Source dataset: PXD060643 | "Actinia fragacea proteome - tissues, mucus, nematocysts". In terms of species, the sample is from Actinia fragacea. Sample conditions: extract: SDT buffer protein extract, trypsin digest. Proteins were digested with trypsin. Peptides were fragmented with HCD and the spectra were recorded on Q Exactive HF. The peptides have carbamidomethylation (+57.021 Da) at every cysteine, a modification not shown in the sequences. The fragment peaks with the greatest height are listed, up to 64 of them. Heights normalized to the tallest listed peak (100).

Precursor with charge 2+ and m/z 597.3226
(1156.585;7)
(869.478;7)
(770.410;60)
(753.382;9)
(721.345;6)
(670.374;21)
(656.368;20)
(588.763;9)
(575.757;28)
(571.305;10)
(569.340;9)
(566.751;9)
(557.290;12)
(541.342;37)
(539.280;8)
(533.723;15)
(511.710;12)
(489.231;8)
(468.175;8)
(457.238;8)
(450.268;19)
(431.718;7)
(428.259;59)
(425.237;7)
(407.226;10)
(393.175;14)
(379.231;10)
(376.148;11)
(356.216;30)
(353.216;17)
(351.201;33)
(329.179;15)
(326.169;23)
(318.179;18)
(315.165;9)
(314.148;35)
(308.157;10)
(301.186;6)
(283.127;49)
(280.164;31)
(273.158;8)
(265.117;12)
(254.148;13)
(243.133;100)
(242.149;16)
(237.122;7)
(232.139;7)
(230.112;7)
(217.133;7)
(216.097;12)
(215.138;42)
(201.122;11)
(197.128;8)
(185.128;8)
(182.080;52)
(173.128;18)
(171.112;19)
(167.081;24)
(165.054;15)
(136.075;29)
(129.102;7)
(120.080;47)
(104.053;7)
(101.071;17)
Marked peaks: y1 = 182.08, y2 = 283.13, b2 = 243.13, b3 = 356.22, b7 = 670.37, y2-H2O = 265.12, y3-H2O = 393.18, y7-H2O = 721.35, a2 = 215.14, internal-SGA = 216.10, internal-GAL = 242.15, internal-VSGA = 315.17, internal-SGAL = 329.18, immonium Q = 101.07, immonium Y = 136.08
Peptide call: LEIVSGALQTY
Posterior probability: 99%
Chemical formula: C54H88N12O18
Monoisotopic mass: 1192.6340 Da
Precursor error: -2.8 ppm
Share of listed intensity explained: 35%
Bonds covered: 5 of 10
From protein: Uncharacterized protein LOC116305227 (LOC116305227, A0A6P8IVF0)
Neutral mass: 1192.631 Da
Peptide ends: one end was not made by the enzyme
Residues whose order the peaks leave open: L1-E2, V4-A7, L8-Q9